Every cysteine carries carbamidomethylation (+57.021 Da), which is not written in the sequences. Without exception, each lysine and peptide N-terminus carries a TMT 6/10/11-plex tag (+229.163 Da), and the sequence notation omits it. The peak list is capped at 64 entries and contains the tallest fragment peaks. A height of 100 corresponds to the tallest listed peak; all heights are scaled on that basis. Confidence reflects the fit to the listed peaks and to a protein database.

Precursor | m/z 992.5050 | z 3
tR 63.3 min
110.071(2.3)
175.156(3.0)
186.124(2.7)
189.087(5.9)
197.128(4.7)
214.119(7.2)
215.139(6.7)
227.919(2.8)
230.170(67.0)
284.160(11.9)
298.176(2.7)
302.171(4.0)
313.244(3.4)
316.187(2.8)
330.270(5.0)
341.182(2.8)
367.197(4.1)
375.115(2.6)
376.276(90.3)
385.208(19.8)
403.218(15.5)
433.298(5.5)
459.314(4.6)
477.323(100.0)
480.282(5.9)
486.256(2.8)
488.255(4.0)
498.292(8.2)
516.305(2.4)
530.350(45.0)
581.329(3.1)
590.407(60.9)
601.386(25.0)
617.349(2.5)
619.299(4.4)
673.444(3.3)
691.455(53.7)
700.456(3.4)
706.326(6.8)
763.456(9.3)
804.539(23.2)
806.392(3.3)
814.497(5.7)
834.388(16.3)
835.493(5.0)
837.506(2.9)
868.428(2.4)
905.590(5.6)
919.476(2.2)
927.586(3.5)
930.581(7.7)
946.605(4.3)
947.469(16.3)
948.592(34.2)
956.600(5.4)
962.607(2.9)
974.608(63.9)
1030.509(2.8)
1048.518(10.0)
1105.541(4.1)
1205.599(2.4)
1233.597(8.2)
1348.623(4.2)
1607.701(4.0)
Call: EEMSQLTGQN[+0.9840]SGDVNVEINVAPGK
Estimated probability: 0.95
Mods: deamidation on N10; Precursor mass error: -0.9 ppm; Matched intensity: 39%; Cleavages seen: 17 of 23; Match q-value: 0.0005; Source protein: Keratin, type I cytoskeletal 9 (KRT9, P35527); Protein positions: 294-317; Taxon: Homo sapiens; Precursor neutral mass: 2974.493 Da
Identified fragments:
mz,ion
376.276,y1
433.298,y2
530.350,y3
601.386,y4
700.456,y5
814.497,y6
927.586,y7
488.255,b2
619.299,b3
706.326,b4
834.388,b5
947.469,b6
1048.518,b7
1105.541,b8
1233.597,b9
1348.623,b10
1607.701,b13
1030.509,b7-H2O
806.392,a5
919.476,a6
1205.599,a9
375.115,int N[+0.9840]SGD
230.170,intact tag

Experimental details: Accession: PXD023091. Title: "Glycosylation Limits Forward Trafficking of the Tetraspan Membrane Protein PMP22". Organism: Homo sapiens. Conditions of this sample: strain: HEK293; material: cell lysate; treatment: anti-myc co-immunoprecipitation (PMP22 bait); extract: anti-myc immunoprecipitate; method: TMT 6-plex, MudPIT LC-MS/MS. The enzyme used for digestion was trypsin. Method used for fragmentation: HCD.